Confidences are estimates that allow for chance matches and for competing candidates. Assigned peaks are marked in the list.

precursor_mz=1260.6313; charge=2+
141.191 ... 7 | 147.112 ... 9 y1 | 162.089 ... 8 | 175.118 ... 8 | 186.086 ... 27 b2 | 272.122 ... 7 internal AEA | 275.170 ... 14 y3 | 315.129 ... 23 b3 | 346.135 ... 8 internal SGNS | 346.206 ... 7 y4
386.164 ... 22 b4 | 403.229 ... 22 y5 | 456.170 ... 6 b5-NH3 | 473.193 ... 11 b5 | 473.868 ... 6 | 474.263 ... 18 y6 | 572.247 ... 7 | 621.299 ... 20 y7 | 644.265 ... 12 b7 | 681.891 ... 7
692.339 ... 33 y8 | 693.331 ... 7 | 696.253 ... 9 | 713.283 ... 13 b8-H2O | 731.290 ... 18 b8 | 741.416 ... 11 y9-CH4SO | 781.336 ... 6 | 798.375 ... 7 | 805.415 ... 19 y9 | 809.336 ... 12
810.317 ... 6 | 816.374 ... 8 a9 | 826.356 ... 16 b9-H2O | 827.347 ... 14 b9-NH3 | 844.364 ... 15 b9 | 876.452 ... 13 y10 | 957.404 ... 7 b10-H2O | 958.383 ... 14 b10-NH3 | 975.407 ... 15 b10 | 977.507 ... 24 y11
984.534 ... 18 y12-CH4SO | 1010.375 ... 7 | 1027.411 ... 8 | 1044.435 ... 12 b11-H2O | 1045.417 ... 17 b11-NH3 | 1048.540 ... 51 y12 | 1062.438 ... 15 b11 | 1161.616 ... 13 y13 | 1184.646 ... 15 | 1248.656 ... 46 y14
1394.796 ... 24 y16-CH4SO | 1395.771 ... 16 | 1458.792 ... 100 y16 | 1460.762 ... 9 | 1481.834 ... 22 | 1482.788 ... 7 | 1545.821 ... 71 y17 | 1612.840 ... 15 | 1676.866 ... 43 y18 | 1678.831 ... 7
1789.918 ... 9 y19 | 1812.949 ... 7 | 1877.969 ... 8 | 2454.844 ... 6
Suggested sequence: NAEASGNSLMSPISIATALAM[Oxidation]AGAGAK, near certain
Elemental formula: C104H178N30O38S2
Monoisotopic mass: 2519.2360 Da
Explained intensity: 80%
Measured neutral mass: 2519.248 Da

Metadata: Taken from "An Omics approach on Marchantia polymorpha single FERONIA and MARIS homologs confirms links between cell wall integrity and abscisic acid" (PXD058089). Biological source: Marchantia polymorpha. Sample details: run type: fraction series; material: thallus with rhizoids; pooled conditions: Tak-1, Tak-2, Mpfer-1, Mpmri-1; extract: strong cation exchange fractionation; fraction: SCX fraction 5. Proteins were digested with trypsin. Note that the data were acquired on Q Exactive Plus with HCD fragmentation.